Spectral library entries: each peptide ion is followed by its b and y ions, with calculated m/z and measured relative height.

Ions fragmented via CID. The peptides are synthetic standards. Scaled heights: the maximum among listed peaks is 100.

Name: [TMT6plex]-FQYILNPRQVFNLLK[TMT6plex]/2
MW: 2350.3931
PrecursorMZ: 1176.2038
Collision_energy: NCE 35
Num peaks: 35
376.276 8 y1
377.239 5 b1
489.360 8 y2
505.297 11 b2
602.444 5 y3
668.361 14 b3
672.422 3 y9²⁺
716.487 6 y4
744.930 22 b10²⁺
781.445 17 b4
785.985 2 y11²⁺
818.464 2 b11²⁺
863.555 8 y5
875.486 65 b12²⁺
894.529 12 b5
924.059 3 y13²⁺
932.028 11 b13²⁺
962.624 5 y6
988.570 100 b14²⁺
1008.572 26 b6
1090.682 12 y7
1105.624 2 b7
1246.783 2 y8
1261.725 3 b8
1343.836 20 y9
1457.879 12 y10
1488.852 3 b10
1570.963 11 y11
1635.921 3 b11
1684.047 3 y12
1749.964 3 b12
1847.110 5 y13
1863.048 5 b13
1975.169 3 y14
1976.132 9 b14

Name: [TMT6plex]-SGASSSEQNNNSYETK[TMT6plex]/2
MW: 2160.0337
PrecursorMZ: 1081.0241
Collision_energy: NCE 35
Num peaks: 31
317.202 6 b1
374.224 14 b2
376.276 43 y1
445.261 40 b3
477.323 91 y2
532.293 40 b4
606.366 40 y3
619.325 37 b5
706.357 40 b6
769.429 49 y4
771.865 6 y11²⁺
835.399 100 b7
856.461 97 y5
922.927 9 y15²⁺
963.458 63 b8
970.504 49 y6
1084.547 3 y7
1191.544 31 b10
1198.590 51 y8
1305.587 49 b11
1326.649 60 y9
1392.619 26 b12
1455.691 23 y10
1542.723 34 y11
1555.682 26 b13
1629.755 20 y12
1684.725 57 b14
1716.787 23 y13
1785.772 17 b15
1787.824 14 y14
1844.846 14 y15

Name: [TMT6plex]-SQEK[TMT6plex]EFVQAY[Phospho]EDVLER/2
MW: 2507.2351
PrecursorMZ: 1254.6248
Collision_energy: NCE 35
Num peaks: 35
417.246 7 y3
445.261 6 b2
516.314 76 y4
574.303 26 b3
631.341 19 y5
717.903 11 b8²⁺
724.826 3 y11²⁺
753.422 5 b9²⁺
760.384 14 y6
789.348 4 y12²⁺
874.937 4 b10²⁺
931.561 66 b4
939.458 12 b11²⁺
967.977 27 y13²⁺
996.971 33 b12²⁺
1003.413 29 y7
1032.498 18 y14²⁺
1046.506 13 b13²⁺
1060.604 85 b5
1074.450 46 y8
1096.527 5 y15²⁺
1103.048 17 b14²⁺
1167.569 64 b15²⁺
1202.509 4 y9
1207.672 100 b6
1301.577 24 y10
1306.741 67 b7
1434.799 39 b8
1448.646 53 y11
1505.836 22 b9
1577.688 35 y12
1748.866 6 b10
1877.909 20 b11
1934.946 16 y13
1992.936 49 b12

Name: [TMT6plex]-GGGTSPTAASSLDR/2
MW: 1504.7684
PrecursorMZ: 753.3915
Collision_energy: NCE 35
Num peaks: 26
287.192 6 b1
290.146 2 y2
344.213 6 b2
401.235 11 b3
403.230 5 y3
459.238 2 y9²⁺
490.262 8 y4
502.282 23 b4
553.278 2 y11²⁺
577.294 12 y5
589.314 55 b5
648.331 13 y6
719.368 9 y7
787.415 19 b7
820.416 4 y8
858.452 35 b8
917.469 53 y9
929.489 45 b9
1004.501 28 y10
1016.521 20 b10
1103.553 12 b11
1105.548 9 y11
1162.570 9 y12
1216.637 8 b12
1219.591 14 y13
1331.664 100 b13

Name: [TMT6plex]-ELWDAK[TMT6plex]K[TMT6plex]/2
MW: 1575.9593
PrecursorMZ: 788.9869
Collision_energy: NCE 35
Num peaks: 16
359.213 21 b1
376.276 17 y1
460.302 2 y4²⁺
472.297 18 b2
553.342 7 y5²⁺
601.353 11 b6²⁺
609.884 37 y6²⁺
658.376 13 b3
733.534 12 y2
773.403 91 b4
804.571 100 y3
844.440 7 b5
919.598 23 y4
1105.677 22 y5
1201.698 9 b6
1218.761 14 y6

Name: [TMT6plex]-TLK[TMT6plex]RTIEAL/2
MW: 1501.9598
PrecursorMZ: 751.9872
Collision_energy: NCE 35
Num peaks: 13
331.218 3 b1
444.302 3 b2
479.334 10 b4²⁺
530.340 11 y7²⁺
586.882 21 y8²⁺
650.921 100 b7²⁺
686.440 45 b8²⁺
702.414 8 y6
801.560 4 b3
1059.672 5 y7
1171.793 2 b6
1172.756 8 y8
1300.835 1 b7

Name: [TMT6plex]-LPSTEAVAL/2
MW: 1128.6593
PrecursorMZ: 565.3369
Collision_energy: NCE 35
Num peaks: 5
203.139 27 y2
343.254 9 b1
527.339 36 b3
828.466 45 b6
927.535 100 b7